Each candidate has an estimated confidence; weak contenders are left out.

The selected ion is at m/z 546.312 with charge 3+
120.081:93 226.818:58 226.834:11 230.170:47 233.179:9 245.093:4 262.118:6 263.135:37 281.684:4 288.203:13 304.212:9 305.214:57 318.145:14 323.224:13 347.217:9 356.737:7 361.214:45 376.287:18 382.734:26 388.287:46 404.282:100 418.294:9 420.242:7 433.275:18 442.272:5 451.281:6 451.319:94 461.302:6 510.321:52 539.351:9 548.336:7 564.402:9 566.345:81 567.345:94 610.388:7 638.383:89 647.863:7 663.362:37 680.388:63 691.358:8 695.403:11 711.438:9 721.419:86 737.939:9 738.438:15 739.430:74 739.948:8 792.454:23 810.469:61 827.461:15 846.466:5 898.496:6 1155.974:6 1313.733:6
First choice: (+304.21)-VYATAFNDK(+304.21) [firm, 99%]
Modifications: a TMTpro tag on the N-terminus and a TMTpro tag on K9
Chemical formula: C63[13C]14H119N13[15N]4O21
Monoisotopic mass: 1635.9118 Da
Backbone bonds with an ion: 8 of 8
From protein: Threonine--tRNA ligase (thrS, Q6MML0)
Protein positions: 226-234
Protein's organism: Bdellovibrio bacteriovorus
Neutral mass: 1635.914 Da
What each peak is: b1 (404.282), y1 (451.319), b2 (567.345), Imm-F (120.081), b3 (638.383), b4-H2O (721.419), y2 (566.345), b4 (739.430), y3 (680.388), b5 (810.469), intact tag (305.214), y3-NH3 (663.362), b5-H2O (792.454), a1 (376.287), y4 (827.461), a2 (539.351), a4 (711.438), y2-H2O (548.336), a3 (610.388), internal FN (262.118), y5 (898.496)

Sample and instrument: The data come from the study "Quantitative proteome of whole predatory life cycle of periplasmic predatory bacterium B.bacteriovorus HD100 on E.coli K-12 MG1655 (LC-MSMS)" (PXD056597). Taxon: Bdellovibrio bacteriovorus HD100. Recorded for this sample: strain: HD100 and K-12 MG1655; material: cell pellet; genotype: wild type; medium: Ca/HEPES buffer. Digestion was done with trypsin. MS instrument: Orbitrap Fusion Lumos.